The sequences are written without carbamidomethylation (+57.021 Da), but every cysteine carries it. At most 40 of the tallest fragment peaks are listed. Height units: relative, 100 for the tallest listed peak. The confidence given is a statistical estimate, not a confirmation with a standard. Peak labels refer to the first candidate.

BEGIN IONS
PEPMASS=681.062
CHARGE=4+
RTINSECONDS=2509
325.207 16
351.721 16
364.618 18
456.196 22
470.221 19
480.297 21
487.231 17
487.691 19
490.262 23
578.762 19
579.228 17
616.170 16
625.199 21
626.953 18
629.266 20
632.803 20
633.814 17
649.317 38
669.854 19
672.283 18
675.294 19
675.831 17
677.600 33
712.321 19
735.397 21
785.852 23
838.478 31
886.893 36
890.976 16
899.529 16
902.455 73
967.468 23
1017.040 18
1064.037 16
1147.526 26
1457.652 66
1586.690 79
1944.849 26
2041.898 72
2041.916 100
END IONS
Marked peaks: 480.297: b4 | 632.803: b11 2+ | 649.317: y10 2+ | 838.478: y6 | 886.893: y13 2+ | 1457.652: y11 | 1586.690: y12 | 1944.849: y15 | 2041.898: y16
Top hit: HKTLAEPGDWECPSCDFVNFRR
Conf.: 90%
Not ruled out: none found
Molecular formula: C118H173N35O36S2
Theoretical neutral mass: 2720.2224 Da
Precursor neutral mass: 2720.219 Da
Residues the ladder does not order: H1-L4, A5-E6, G8-D9, P13-D16, F17-R22

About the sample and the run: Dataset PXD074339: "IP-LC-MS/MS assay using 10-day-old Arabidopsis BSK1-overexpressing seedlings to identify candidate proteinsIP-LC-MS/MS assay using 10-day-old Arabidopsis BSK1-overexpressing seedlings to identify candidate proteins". In terms of species, the sample is from Arabidopsis thaliana. Sample details: material: seedlings; time: 10 days; extract: anti-GFP immunoprecipitation. Enzyme used for proteolysis: trypsin. Instrument = timsTOF Pro; fragmentation = CID.